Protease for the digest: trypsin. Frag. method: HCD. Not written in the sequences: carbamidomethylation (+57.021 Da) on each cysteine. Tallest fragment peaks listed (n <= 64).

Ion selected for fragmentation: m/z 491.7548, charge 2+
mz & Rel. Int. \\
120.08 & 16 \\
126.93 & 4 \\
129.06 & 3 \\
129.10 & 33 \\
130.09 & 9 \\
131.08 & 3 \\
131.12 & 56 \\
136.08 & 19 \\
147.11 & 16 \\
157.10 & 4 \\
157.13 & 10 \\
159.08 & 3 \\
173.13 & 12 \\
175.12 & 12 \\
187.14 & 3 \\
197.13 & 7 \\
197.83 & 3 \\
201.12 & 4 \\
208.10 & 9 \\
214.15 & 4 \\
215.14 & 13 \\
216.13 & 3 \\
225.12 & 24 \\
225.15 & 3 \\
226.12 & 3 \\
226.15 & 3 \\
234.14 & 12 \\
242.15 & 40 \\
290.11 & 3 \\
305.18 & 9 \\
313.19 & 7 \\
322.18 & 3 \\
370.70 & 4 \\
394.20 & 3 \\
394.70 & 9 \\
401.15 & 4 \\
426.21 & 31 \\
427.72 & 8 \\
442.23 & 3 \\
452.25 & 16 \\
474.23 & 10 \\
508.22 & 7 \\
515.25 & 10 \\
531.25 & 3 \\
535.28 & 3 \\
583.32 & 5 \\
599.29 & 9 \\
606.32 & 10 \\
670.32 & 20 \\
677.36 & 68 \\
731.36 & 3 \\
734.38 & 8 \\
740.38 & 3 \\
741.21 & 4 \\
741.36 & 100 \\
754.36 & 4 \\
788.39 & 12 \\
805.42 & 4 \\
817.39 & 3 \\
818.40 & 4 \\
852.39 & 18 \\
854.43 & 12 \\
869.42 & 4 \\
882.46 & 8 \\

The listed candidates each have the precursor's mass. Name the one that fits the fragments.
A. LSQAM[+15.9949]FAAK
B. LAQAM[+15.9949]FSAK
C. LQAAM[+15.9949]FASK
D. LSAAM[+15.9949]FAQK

C
Per candidate, the matched b and y ions number 3 for A, 8 for B, 11 for C and 3 for D.

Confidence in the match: near certain, 99%
Matched peaks: 741.36 y7 | 677.36 y7-CH4SO | 242.15 b2 | 129.10 y1-H2O | 426.21 y8-H2O^2 | 225.12 b2-NH3 | 670.32 y6 | 852.39 y8-NH3 | 147.11 y1 | 120.08 imm(F) | 452.25 y4 | 234.14 y2 | 606.32 y6-CH4SO | 599.29 y5 | 305.18 y3 | 130.09 y1-NH3 | 313.19 b3 | 869.42 y8 | 214.15 a2 | 805.42 y8-CH4SO | 731.36 b7-H2O | 531.25 b5 | 131.08 internal AS-CO | 216.13 y2-H2O | 159.08 internal AS | 535.28 y5-CH4SO